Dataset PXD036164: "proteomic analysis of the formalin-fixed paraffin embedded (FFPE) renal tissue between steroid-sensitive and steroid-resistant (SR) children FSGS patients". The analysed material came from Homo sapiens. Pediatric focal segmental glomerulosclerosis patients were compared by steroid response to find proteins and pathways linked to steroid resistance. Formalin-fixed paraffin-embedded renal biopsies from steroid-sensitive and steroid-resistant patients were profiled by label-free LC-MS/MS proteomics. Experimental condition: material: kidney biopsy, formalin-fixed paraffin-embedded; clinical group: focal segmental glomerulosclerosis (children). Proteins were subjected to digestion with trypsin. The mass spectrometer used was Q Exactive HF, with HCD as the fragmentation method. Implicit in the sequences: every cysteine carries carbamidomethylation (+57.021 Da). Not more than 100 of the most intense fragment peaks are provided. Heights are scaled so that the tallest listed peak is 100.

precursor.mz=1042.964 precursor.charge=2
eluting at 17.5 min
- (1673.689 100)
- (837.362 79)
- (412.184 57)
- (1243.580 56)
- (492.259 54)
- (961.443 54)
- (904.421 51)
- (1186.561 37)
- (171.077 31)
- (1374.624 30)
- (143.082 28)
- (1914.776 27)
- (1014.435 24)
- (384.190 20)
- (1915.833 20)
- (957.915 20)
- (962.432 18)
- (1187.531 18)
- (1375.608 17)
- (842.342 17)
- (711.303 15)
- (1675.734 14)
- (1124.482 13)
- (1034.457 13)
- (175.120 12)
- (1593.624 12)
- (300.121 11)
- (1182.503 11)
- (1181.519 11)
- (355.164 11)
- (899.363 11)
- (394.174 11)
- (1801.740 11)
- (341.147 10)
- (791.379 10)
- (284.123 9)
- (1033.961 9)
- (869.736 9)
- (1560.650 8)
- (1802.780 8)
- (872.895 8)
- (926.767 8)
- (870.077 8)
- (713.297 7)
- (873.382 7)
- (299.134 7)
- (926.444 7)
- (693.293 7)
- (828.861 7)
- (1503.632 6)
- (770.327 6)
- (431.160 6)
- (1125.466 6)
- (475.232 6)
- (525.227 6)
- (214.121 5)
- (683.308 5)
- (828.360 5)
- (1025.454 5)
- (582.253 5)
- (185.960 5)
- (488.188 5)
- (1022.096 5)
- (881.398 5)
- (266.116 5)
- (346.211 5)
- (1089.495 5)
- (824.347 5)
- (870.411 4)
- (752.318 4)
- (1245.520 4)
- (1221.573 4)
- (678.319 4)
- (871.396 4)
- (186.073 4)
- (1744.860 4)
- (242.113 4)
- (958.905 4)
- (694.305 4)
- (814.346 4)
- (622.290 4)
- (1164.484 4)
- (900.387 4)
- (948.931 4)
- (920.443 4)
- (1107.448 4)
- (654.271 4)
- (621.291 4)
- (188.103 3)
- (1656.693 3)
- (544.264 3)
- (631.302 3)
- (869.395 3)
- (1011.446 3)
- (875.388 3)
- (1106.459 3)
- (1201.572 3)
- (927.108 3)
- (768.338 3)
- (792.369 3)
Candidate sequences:
#1 GP(+15.99)P(+15.99)GAP(+15.99)GEMGPQGP(+15.99)P(+15.99)GEP(+15.99)GFR	75%
#2 something unlisted	25%
What each peak is:
- 143.082: a2
- 171.077: b2
- 175.120: y1
- 242.113: P(+15.99)GA internal
- 266.116: b3-18
- 284.123: b3
- 299.134: QGP(+15.99) internal
- 300.121: P(+15.99)GE internal
- 341.147: b4
- 355.164: P(+15.99)P(+15.99)GA internal
- 384.190: a5
- 394.174: b5-18
- 412.184: b5
- 431.160: P(+15.99)GEM internal
- 475.232: y4-17
- 492.259: y4
- 525.227: b6
- 582.253: b7
- 621.291: y5
- 622.290: y12^2
- 678.319: y6
- 693.293: b8-18
- 711.303: b8
- 752.318: y14^2
- 791.379: y7
- 814.346: a9
- 828.360: y16-18^2
- 828.861: y16-17^2
- 837.362: y16^2
- 842.342: b9
- 872.895: y17^2
- 899.363: b10
- 904.421: y8
- 948.931: y19-18^2
- 957.915: y19^2
- 961.443: y9
- 1014.435: y20^2
- 1033.961: precursor-18^2
- 1034.457: precursor-17^2
- 1089.495: y10
- 1106.459: b12-18
- 1107.448: b12-17
- 1124.482: b12
- 1164.484: b13-17
- 1186.561: y11
- 1243.580: y12
- 1374.624: y13
- 1503.632: y14
- 1560.650: y15
- 1593.624: b17
- 1656.693: y16-17